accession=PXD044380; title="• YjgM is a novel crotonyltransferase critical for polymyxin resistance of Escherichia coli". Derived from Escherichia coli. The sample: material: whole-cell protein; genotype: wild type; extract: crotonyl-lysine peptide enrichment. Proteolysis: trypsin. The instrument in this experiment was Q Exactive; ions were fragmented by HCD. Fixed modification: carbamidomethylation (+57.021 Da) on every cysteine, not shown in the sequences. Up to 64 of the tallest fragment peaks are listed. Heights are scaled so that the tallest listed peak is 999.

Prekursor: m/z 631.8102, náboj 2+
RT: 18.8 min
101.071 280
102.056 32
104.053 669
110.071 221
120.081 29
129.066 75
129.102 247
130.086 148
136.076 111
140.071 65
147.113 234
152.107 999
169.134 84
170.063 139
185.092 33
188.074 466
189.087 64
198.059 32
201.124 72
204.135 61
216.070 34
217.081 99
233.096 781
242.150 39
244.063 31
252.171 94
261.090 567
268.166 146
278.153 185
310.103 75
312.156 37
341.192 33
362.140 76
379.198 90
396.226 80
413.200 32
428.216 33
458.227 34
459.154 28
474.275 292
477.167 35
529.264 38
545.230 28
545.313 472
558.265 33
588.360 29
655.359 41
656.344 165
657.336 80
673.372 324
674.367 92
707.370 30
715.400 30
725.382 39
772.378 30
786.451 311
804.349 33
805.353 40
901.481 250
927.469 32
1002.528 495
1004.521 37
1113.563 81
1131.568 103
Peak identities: 147.113 [y1 +K] | 278.153 [y2 +M] | 474.275 [y3 +K(cr)] | 545.313 [y4 +A] | 673.372 [y5 +Q] | 786.451 [y6 +L] | 901.481 [y7 +D] | 1002.528 [y8 +T] | 1131.568 [y9 +E] | 261.090 [b2 +ME] | 362.140 [b3 +T] | 477.167 [b4 +D] | 129.102 [y1-H2O] | 130.086 [y1-NH3] | 656.344 [y5-NH3] | 1113.563 [y9-H2O] | 459.154 [b4-H2O] | 233.096 [a2] | 189.087 [int(TD-CO)] | 217.081 [int(TD)] | 242.150 [int(LQ)] | 268.166 [int(AK(cr))] | 396.226 [int(QAK(cr))] | 428.216 [int(DLQA)] | 458.227 [int(TDLQ)] | 101.071 [imm(Q)] | 102.056 [imm(E)] | 104.053 [imm(M)]
Candidate: METDLQAK(cr)MK
Reliability: 0.99
Not ruled out: nothing close
Precursor mass error: +1.0 ppm
Bond coverage: 9 of 9
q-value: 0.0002
Precursor neutral mass: 1261.606 Da